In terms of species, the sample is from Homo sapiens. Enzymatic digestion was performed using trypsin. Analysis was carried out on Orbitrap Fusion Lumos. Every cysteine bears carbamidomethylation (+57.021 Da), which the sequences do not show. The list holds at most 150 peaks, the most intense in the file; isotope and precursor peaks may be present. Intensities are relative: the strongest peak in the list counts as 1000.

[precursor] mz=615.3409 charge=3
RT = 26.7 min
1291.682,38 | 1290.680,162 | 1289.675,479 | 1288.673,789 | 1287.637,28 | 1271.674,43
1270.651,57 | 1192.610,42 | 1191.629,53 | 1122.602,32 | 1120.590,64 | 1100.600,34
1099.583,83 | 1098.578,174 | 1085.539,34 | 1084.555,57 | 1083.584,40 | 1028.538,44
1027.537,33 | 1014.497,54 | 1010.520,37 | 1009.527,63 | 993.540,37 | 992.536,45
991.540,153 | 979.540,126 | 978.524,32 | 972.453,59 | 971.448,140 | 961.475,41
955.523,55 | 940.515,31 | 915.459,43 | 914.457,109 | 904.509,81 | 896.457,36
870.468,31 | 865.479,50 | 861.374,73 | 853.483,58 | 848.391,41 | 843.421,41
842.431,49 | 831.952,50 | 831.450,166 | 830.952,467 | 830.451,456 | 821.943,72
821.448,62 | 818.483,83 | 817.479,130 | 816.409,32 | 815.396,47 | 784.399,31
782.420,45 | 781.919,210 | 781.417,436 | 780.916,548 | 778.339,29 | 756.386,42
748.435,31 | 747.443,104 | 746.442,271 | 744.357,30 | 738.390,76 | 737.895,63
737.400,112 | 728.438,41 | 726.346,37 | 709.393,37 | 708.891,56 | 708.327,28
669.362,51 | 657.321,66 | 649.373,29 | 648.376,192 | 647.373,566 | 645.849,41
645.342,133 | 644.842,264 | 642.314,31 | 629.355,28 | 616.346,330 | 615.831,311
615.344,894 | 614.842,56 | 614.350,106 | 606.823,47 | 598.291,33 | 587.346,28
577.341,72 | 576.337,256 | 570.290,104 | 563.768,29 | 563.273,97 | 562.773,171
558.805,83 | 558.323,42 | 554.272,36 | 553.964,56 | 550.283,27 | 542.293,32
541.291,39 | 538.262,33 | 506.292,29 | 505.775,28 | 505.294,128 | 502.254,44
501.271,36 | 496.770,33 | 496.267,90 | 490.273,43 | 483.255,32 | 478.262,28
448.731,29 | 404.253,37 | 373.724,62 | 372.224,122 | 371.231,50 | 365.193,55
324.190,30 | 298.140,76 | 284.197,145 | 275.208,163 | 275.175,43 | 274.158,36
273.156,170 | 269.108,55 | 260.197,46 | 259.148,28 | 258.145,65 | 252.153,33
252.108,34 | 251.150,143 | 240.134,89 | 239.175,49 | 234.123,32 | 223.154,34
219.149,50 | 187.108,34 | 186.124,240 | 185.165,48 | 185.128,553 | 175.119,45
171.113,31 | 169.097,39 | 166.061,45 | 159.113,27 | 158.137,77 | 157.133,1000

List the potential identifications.
ALVSGKPAESSAVAATEKK (firm, 99%)

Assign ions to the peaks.
157.133: a2, 615.344: precursor+++, 1288.673: y13, 647.373: y6, 185.128: b2, 780.916: y16++, 1289.675: y13 13C, 830.952: y17++ 13C, 830.451: y17++, 781.417: y16++ 13C, 746.442: y7, 644.842: y13++, 576.337: y5, 186.124: int. GK, 781.919: y16++ 13C2, 648.376: y6 13C, 1098.578: b12, 273.156: int. SGK, 831.450: y17++ 13C2, 275.208: y2, 1290.680: y13 13C2, 991.540: y10, 284.197: b3, 645.342: y13++ 13C, 817.479: y8, 505.294: y4, 372.224: int. VSGK, 737.400: y15++, 747.443: y7 13C, 496.267: y10++, 240.134: int. EK-H2O, 818.483: y8 13C, 1099.583: b12 13C, 904.509: y9, 158.137: a2 13C, 298.140: int. PAE, 577.341: y5 13C, 821.943: y17-NH3++, 258.145: int. EK, 1120.590: y11, 737.895: y15++ 13C, 1009.527: b11-H2O, 373.724: y7++, 821.448: y17-H2O++, 853.483: b9, 1270.651: y13-H2O, 708.891: y14++, 1191.629: y12, 371.231: b4, 831.952: y17++ 13C3, 782.420: y16++ 13C3, 992.536: y10 13C, 558.323: y5-H2O, 645.849: y13++ 13C2, 728.438: y7-H2O, 169.097: int. PA, 1291.682: y13 13C3, 993.540: y10 13C2, 404.253: y3, 709.393: y14++ 13C, 274.158: int. SGK 13C, 187.108: int. VS, 496.770: y10++ 13C, 1027.537: b11, 171.113: int. AV, 940.515: b10, 324.190: y6++, 649.373: y6 13C2, 629.355: y6-H2O, 259.148: int. EK 13C, 159.113: int. VS-CO

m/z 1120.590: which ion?
That peak, m/z 1120.590, is y11: the last 11 residues (ESSAVAATEKK), charge 1+.

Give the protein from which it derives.
NADH dehydrogenase [ubiquinone] 1 alpha subcomplex subunit 7 (NDUFA7, O95182), residues 75 to 93.

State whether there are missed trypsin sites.
Yes, 1: after K18.

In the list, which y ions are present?
y2, y3, y4, y5, y6, y7, y8, y9, y10, y11, y12, y13, y14, y15, y16 and y17.